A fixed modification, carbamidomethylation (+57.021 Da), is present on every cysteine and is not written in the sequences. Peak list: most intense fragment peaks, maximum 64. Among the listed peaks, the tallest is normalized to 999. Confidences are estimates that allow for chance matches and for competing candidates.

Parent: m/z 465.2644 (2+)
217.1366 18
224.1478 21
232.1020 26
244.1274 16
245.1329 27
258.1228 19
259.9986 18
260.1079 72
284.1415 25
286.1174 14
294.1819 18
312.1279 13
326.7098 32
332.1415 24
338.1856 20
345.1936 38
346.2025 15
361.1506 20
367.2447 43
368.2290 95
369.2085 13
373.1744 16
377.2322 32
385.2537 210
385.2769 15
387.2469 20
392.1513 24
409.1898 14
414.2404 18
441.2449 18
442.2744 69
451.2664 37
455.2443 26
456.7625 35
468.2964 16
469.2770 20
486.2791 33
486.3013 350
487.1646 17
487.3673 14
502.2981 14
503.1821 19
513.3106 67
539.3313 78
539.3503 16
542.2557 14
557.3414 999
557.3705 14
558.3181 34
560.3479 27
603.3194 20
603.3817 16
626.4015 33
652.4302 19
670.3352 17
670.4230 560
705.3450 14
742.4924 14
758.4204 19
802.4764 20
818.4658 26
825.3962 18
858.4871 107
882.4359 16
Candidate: AGMLATPLR (0.99)
Elemental formula: C40H72N12O11S | Monoisotopic mass: 928.5164 Da | Precursor mass error: -2.3 ppm | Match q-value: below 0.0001 | Observed mass: 928.514 Da
Interpreted peaks:
ion	m/z
internal ML-CO	217.1366
internal ML	245.1329
b(3)+	260.1079
y(6)-H2O++	326.7098
y(3)-H2O+	367.2447
y(3)-NH3+	368.2290
y(3)+	385.2537
y(4)-H2O+	468.2964
y(4)-NH3+	469.2770
y(4)+	486.3013
y(5)-H2O+	539.3313
y(5)+	557.3414
y(6)+	670.4230
y(8)+	858.4871

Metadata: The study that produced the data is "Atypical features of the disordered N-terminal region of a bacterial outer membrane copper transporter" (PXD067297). Derived from Caulobacter vibrioides NA1000. The sample: strain: NA1000; medium: PYE. Protein cleavage by trypsin. Measurements were performed with timsTOF Pro as the instrument.